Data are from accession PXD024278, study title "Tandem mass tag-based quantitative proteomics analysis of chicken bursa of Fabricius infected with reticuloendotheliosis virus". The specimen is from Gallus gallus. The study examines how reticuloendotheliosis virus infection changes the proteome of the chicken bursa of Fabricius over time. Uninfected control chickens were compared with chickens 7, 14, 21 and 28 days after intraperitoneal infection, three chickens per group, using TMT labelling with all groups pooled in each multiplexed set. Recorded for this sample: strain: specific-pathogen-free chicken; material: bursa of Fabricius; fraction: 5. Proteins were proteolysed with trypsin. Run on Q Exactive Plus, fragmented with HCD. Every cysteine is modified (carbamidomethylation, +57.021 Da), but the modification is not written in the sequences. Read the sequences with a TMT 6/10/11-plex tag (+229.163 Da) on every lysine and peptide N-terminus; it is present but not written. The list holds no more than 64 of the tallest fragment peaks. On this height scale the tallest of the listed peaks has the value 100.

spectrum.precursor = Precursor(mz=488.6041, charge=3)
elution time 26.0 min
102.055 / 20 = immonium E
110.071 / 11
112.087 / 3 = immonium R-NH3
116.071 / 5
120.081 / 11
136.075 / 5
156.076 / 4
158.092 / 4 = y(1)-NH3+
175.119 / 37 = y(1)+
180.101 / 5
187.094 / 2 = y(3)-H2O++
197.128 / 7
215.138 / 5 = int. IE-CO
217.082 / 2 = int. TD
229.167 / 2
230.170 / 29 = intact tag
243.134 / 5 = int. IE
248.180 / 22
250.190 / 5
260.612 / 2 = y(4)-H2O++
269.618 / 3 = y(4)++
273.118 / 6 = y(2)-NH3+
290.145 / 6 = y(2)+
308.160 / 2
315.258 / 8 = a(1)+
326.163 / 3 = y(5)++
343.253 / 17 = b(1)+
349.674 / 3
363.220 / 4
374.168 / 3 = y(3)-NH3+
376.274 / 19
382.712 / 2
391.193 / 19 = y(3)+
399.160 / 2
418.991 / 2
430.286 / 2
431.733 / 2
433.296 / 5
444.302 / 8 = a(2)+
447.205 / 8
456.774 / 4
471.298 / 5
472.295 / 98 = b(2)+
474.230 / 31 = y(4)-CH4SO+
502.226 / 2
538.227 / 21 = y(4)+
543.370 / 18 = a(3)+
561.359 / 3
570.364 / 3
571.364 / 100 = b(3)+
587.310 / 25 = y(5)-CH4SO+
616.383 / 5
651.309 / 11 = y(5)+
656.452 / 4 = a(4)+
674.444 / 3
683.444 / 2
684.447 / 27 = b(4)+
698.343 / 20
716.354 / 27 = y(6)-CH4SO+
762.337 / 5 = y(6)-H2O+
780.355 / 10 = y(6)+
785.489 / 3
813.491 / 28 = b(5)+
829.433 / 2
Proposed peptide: IEVIEIM(ox)TDR
Certainty: very strong, 99%
PTMs: oxidation on M7 | Elemental formula: C60[13C]4H111N14[15N]O21S | Calculated mass: 1462.7904 Da | Intensity explained: 76% | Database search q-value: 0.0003 | Order taken from the database: none